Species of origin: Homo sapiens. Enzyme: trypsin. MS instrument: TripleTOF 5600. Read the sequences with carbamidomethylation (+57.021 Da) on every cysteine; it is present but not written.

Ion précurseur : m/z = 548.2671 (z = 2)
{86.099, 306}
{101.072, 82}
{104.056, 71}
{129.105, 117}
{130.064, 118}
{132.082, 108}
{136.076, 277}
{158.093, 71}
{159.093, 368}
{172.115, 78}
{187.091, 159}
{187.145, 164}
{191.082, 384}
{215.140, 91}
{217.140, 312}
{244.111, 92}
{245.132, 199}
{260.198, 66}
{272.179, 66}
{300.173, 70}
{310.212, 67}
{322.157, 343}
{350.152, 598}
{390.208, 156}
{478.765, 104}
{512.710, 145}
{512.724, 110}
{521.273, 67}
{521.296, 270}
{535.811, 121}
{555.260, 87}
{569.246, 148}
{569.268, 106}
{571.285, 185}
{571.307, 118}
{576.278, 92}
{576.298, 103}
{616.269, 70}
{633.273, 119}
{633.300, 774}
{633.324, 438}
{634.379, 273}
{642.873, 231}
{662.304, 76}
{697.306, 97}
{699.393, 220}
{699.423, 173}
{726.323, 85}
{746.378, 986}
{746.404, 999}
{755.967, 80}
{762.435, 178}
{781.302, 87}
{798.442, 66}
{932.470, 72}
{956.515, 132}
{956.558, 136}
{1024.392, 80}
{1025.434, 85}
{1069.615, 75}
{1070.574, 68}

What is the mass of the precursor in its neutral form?
Multiplying (m/z − 1.00728) by 2 gives a neutral mass of 1094.520 Da.

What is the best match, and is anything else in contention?
YWLGWSQR
How sure: very high

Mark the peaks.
{"imm L/I": 86.10, "imm Q": 101.07, "imm Y": 136.08, "y(1)-NH3": 158.09, "imm W": 159.09, "a(2)": 322.16, "b(2)": 350.15, "y(3)": 390.21, "y(4)": 576.30, "y(5)": 633.30, "y(6)": 746.40, "y(7)": 932.47}

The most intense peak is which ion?
The identity of the m/z 746.404 peak is y(6): the last 6 residues (LGWSQR), charge 1+.

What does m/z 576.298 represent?
Ion: y(4). m/z: 576.298. Corresponds to the last 4 residues (WSQR), charge 1+.

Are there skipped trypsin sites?
Count: 0.

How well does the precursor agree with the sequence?
Taking 548.2722 as the calculated m/z, the error equals -9.2 ppm.